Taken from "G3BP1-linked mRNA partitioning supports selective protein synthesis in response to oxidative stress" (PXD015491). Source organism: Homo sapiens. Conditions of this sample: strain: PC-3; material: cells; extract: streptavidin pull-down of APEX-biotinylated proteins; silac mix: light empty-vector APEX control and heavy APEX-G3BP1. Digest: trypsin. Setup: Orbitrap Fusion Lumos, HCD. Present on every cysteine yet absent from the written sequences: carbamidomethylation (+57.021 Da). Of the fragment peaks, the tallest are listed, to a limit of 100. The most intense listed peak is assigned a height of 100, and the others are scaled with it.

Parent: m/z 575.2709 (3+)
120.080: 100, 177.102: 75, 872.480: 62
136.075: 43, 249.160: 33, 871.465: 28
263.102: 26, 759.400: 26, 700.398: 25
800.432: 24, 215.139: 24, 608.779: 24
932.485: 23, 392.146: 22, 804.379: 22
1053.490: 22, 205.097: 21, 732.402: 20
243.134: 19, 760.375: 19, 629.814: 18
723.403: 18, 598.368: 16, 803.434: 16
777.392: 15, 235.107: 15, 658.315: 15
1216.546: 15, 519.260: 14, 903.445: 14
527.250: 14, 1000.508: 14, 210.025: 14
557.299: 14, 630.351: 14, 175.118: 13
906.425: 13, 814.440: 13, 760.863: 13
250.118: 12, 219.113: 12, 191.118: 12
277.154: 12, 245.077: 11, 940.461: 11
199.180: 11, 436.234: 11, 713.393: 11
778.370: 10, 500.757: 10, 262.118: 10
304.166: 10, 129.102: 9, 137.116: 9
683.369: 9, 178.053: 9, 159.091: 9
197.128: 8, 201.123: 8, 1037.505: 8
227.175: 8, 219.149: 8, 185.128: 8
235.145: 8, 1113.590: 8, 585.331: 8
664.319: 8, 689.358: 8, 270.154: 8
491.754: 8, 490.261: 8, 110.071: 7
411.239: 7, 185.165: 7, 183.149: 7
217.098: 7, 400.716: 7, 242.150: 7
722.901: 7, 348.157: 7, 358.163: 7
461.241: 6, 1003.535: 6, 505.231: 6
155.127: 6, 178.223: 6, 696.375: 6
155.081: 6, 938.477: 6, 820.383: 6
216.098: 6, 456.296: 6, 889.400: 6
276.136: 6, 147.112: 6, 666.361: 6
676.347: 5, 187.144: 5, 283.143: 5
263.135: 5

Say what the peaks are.
120.080 (imm(F)); 177.102 (a2+); 136.075 (imm(Y)); 608.779 (y10++); 1053.490 (y9+); 205.097 (b2+); 658.315 (y11++); 1216.546 (y10+); 527.250 (y5+); 906.425 (y8+); 778.370 (y7+); 262.118 (b3+); 304.166 (GFV internal); 137.116 (y1-H2O+); 664.319 (y6+); 270.154 (y2+); 110.071 (imm(H)); 155.127 (y1+); 889.400 (y8-NH3+)

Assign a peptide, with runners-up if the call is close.
1) GFGFVYFQNHDAADK(+8.01) - 99%

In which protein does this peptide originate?
Heterogeneous nuclear ribonucleoprotein A0 (HNRNPA0, Q13151), residues 140 to 154.